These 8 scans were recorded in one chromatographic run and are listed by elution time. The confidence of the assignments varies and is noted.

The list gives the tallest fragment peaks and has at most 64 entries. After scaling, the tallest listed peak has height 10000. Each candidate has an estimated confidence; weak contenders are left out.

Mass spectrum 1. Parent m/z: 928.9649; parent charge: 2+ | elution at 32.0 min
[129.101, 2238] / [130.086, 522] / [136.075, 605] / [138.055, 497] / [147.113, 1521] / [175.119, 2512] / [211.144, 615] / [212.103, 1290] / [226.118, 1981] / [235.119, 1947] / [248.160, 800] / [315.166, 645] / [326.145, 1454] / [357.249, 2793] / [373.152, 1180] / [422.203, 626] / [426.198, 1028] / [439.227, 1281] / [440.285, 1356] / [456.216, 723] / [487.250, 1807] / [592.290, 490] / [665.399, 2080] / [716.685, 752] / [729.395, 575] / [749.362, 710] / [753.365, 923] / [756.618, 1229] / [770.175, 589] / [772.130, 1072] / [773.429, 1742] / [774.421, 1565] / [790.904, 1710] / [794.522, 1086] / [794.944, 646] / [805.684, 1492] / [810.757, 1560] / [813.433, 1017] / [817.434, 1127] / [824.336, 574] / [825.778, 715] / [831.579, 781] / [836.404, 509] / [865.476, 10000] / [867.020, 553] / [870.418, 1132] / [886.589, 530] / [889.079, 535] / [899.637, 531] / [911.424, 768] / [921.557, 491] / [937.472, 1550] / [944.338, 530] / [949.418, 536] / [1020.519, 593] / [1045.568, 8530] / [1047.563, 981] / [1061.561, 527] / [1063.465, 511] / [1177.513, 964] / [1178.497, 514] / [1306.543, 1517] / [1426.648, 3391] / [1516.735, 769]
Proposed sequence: DKPHMNIGTIGHVDHGK selected as M+1 - fair
Measured neutral mass: 1855.915 Da (M+1 peak)
Peak identities:
| m/z | ion |
|---|---|
| 129.101 | y1-H2O |
| 130.086 | y1-NH3 |
| 147.113 | y1 |
| 226.118 | b2-H2O |
| 456.216 | y4 |
| 749.362 | y7 |
| 836.404 | b7 |
| 1020.519 | y10 |

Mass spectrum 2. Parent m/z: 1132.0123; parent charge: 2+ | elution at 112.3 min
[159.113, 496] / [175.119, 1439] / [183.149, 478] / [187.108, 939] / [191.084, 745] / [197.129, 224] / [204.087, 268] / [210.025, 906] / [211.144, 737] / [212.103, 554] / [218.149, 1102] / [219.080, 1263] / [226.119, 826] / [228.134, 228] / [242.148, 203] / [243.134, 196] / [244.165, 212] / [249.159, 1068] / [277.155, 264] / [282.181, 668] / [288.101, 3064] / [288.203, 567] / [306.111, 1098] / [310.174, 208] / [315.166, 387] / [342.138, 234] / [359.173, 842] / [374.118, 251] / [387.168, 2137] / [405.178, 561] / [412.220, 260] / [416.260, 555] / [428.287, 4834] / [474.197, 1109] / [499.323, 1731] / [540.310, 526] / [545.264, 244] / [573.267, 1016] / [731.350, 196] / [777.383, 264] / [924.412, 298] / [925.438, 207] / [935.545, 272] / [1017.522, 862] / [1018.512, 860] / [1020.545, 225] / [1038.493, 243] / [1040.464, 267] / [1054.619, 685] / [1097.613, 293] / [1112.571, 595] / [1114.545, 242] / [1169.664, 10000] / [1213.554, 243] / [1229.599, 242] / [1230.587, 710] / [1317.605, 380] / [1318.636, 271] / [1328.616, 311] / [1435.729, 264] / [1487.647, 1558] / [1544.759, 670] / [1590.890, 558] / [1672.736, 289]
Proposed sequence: IFC(+57.02)C(+57.02)HGGLSPDLQN(+0.98)MDQIR selected as M+1 - speculative; or IFC(+57.02)C(+57.02)HGGLSPDLQ(+0.98)NMDQIR selected as M+1 - speculative
Measured neutral mass: 2262.010 Da (M+1 peak)
Peak identities for the first candidate:
| m/z | ion |
|---|---|
| 175.119 | y1 |
| 288.203 | y2 |
| 416.260 | y3 |
| 1018.512 | y8 |
| 1213.554 | y10-NH3 |
| 1230.587 | y10 |
| 1317.605 | y11 |
| 1544.759 | y14 |

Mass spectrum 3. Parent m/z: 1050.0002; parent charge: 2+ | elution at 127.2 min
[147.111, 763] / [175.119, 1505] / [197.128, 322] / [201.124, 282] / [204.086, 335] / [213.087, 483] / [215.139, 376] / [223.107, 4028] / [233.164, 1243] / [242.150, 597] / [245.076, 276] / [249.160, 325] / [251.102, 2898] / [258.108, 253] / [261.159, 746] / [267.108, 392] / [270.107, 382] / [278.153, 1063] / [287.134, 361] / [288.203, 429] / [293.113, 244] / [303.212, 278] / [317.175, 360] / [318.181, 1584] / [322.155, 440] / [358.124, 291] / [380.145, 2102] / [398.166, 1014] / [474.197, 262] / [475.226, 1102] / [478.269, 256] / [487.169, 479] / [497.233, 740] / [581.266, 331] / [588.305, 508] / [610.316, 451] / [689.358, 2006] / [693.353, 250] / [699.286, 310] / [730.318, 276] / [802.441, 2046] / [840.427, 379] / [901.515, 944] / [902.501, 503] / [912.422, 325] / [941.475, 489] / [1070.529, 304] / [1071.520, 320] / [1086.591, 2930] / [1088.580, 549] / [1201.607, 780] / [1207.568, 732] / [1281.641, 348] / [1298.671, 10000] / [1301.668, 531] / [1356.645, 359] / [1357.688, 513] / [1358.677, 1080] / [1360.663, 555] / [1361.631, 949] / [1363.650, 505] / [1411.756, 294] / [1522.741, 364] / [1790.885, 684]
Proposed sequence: FLGMESAGVHETTFNSIMK - good
Backbone bonds with an ion: 8 of 18 | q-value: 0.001 | Taxon: Schistosoma mansoni | Measured neutral mass: 2097.986 Da
Peak identities:
| m/z | ion |
|---|---|
| 147.111 | y1 |
| 233.164 | a2 |
| 261.159 | b2 |
| 278.153 | y2 |
| 318.181 | b3 |
| 478.269 | y4 |
| 840.427 | y7 |
| 941.475 | y8 |
| 1207.568 | y10 |

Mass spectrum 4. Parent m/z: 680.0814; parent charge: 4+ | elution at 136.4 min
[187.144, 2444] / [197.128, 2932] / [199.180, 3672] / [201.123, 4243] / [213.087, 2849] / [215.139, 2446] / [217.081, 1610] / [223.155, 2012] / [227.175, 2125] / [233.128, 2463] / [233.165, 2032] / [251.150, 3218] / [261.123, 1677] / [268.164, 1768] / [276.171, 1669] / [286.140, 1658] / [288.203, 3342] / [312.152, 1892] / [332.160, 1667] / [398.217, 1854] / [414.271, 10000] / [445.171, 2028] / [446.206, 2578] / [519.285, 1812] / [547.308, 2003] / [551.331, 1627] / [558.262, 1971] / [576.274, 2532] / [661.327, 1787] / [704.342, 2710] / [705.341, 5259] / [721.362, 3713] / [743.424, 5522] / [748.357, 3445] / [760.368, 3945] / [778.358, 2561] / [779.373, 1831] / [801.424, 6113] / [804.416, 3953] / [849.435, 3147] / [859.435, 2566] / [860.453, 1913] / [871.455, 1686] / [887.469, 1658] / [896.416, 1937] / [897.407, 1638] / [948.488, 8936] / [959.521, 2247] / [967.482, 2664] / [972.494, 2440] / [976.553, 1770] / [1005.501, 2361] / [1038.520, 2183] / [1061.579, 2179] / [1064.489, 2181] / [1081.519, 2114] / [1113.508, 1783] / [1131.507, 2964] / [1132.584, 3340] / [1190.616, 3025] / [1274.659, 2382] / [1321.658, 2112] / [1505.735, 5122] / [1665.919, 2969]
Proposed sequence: FKPAYNPYTEPSMEIFSYHPGLK selected as M+1 - good
Backbone bonds with an ion: 10 of 22 | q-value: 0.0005 | Measured neutral mass: 2716.296 Da (M+1 peak)
Peak identities:
| m/z | ion |
|---|---|
| 268.164 | int. PGL |
| 276.171 | b2 |
| 332.160 | int. PAY |
| 414.271 | y4 |
| 445.171 | int. EPSM |
| 446.206 | int. PAYN |
| 551.331 | y5 |
| 558.262 | int. PSMEI |
| 661.327 | y11 2+ |
| 704.342 | b6-NH3 |
| 705.341 | b6-NH3 isotope |
| 721.362 | b6 |
| 801.424 | y7 |
| 948.488 | y8 |
| 1061.579 | y9 |
| 1190.616 | y10 |
| 1321.658 | y11 |
| 1505.735 | y13 |

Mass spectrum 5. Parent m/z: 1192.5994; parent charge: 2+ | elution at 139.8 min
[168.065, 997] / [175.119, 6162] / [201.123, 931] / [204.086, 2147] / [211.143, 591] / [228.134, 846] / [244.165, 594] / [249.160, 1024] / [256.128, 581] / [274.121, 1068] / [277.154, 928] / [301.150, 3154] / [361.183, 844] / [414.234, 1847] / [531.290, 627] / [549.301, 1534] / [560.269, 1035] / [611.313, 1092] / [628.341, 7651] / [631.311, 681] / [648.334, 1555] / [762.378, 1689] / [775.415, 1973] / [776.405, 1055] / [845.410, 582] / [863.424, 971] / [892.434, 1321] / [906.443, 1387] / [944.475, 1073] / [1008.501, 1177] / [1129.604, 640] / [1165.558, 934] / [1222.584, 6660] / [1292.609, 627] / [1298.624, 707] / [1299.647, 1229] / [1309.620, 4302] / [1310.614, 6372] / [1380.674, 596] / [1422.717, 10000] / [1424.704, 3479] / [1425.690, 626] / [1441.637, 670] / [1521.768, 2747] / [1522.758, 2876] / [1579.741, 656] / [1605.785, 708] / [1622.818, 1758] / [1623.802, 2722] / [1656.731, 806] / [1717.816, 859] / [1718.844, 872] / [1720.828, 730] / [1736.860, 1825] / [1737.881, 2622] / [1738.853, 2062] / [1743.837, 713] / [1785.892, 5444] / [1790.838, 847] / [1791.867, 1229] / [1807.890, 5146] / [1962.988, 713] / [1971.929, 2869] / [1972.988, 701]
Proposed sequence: (+57.02)-KDLYANTVLSGGTTMFPGIADR - fair
Measured neutral mass: 2383.184 Da
Peak identities:
| m/z | ion |
|---|---|
| 175.119 | y1 |
| 201.123 | int. TV |
| 249.160 | int. LY-CO |
| 277.154 | int. LY |
| 301.150 | b2 |
| 361.183 | y3 |
| 414.234 | b3 |
| 531.290 | y5 |
| 560.269 | b4-NH3 |
| 611.313 | y6-NH3 |
| 628.341 | y6 |
| 631.311 | b5-NH3 |
| 648.334 | b5 |
| 762.378 | b6 |
| 775.415 | y7 |
| 845.410 | b7-H2O |
| 863.424 | b7 |
| 906.443 | y8 |
| 944.475 | b8-H2O |
| 1165.558 | y11 |
| 1222.584 | y12 |
| 1309.620 | y13 |
| 1310.614 | y13 isotope |
| 1521.768 | y15 |
| 1522.758 | y15 isotope |
| 1605.785 | y16-NH3 |
| 1622.818 | y16 |
| 1718.844 | y17-H2O |
| 1736.860 | y17 |
| 1738.853 | b16-H2O |
| 1807.890 | y18 |

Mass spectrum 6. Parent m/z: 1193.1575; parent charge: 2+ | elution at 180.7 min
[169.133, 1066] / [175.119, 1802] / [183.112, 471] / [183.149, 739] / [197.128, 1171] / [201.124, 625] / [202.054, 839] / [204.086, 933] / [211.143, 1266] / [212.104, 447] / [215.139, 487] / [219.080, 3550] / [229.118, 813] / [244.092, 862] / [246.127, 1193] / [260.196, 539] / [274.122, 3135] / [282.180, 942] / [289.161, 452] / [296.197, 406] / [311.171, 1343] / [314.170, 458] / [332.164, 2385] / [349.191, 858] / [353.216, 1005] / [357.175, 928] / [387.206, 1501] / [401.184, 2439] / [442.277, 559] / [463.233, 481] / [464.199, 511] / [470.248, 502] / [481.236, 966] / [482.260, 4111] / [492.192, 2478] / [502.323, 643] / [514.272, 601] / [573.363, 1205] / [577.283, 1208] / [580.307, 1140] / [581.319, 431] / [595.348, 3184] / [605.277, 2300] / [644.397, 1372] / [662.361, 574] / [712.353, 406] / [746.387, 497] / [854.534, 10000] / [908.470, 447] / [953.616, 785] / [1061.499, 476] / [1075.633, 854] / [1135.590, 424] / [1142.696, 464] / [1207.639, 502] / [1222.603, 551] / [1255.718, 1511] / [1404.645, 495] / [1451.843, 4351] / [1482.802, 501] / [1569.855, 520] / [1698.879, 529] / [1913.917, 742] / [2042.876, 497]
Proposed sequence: AM(+15.99)IC(+57.02)IITNPVNSTVPIAAEILK selected as M+1 - good
Backbone bonds with an ion: 11 of 21 | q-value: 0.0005 | Measured neutral mass: 2384.300 Da (M+1 peak)
Peak identities:
| m/z | ion |
|---|---|
| 219.080 | b2 |
| 260.196 | y2 |
| 282.180 | int. PIA |
| 311.171 | int. NPV |
| 314.170 | int. AEI |
| 332.164 | b3 |
| 353.216 | int. PIAA |
| 387.206 | int. IC(+57.02)I |
| 464.199 | a4 |
| 482.260 | int. PIAAE |
| 492.192 | b4 |
| 502.323 | y4 |
| 573.363 | y5 |
| 577.283 | a5 |
| 595.348 | int. PIAAEI |
| 605.277 | b5 |
| 644.397 | y6 |
| 854.534 | y8 |
| 1255.718 | y12 |
| 1451.843 | y14 |

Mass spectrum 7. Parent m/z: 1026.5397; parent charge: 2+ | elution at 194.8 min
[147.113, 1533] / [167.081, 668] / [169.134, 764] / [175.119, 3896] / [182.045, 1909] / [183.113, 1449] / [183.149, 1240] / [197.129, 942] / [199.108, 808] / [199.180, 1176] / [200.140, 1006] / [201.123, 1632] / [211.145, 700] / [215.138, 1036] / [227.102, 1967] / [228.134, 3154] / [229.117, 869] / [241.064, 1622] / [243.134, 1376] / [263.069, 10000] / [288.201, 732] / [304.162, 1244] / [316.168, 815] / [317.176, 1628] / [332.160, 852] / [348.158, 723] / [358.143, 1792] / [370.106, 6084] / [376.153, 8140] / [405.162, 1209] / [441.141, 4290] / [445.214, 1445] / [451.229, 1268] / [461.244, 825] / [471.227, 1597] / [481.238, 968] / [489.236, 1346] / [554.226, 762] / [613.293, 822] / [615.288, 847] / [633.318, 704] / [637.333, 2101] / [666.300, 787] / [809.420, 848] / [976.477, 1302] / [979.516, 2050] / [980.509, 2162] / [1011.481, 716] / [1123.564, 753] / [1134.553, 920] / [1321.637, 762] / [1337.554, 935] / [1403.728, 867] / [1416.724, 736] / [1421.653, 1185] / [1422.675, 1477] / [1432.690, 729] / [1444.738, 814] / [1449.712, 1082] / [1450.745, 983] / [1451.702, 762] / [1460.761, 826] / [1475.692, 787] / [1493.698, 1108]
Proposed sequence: DM(+15.99)IILPEMIGSVVGVYNGK selected as M+1 - fair
Measured neutral mass: 2051.065 Da (M+1 peak)
Peak identities:
| m/z | ion |
|---|---|
| 147.113 | y1 |
| 263.069 | b2 |
| 348.158 | a3 |
| 358.143 | b3-H2O |
| 376.153 | b3 |
| 461.244 | a4 |
| 471.227 | b4-H2O |
| 481.238 | y4 |
| 489.236 | b4 |
| 637.333 | y6 |
| 979.516 | y10 |
| 1432.690 | y14-NH3 |

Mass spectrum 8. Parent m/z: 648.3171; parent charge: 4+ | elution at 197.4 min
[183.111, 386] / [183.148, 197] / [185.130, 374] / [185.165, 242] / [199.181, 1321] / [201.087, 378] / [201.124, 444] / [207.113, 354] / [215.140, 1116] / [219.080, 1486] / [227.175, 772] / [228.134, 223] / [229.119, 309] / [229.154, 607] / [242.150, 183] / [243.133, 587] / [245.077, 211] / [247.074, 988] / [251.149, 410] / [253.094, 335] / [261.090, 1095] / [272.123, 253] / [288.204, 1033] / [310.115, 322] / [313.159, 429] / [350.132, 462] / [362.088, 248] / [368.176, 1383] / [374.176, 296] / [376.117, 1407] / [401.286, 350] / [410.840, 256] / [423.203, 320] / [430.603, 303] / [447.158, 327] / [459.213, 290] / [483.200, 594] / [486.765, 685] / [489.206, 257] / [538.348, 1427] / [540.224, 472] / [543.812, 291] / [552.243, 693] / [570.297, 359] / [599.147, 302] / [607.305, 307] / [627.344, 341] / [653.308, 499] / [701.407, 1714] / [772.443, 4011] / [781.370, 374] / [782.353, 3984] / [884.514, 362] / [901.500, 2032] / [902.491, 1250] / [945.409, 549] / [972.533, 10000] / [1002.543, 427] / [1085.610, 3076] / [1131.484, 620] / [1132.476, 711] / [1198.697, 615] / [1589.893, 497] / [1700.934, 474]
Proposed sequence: MVHN(+0.98)GIEYADMELIAEAYHLLR selected as M+1 - good
Backbone bonds with an ion: 16 of 21 | Taxon: Schistosoma mansoni | Measured neutral mass: 2589.239 Da (M+1 peak)
Peak identities:
| m/z | ion |
|---|---|
| 185.130 | int. IA |
| 199.181 | int. LI-CO |
| 201.087 | int. AE |
| 215.140 | int. IE-CO |
| 219.080 | int. DM-CO |
| 227.175 | int. LI |
| 243.133 | int. IE |
| 247.074 | int. DM |
| 251.149 | int. HL |
| 253.094 | int. HN(+0.98) |
| 261.090 | int. ME |
| 272.123 | int. AEA |
| 288.204 | y2 |
| 310.115 | int. HN(+0.98)G |
| 350.132 | int. YAD |
| 368.176 | b3 |
| 374.176 | int. MEL |
| 376.117 | int. DME |
| 401.286 | y3 |
| 447.158 | int. ADME |
| 483.200 | b4 |
| 486.765 | y8 2+ |
| 538.348 | y4 |
| 540.224 | b5 |
| 653.308 | b6 |
| 701.407 | y5 |
| 772.443 | y6 |
| 782.353 | b7 |
| 901.500 | y7 |
| 945.409 | b8 |
| 972.533 | y8 |
| 1085.610 | y9 |
| 1131.484 | b10 |
| 1198.697 | y10 |

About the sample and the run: Taxon: Schistosoma mansoni. Sample conditions: material: male head; time: adult, 45 days after mouse infection; sex: male. The peptides result from digestion with trypsin.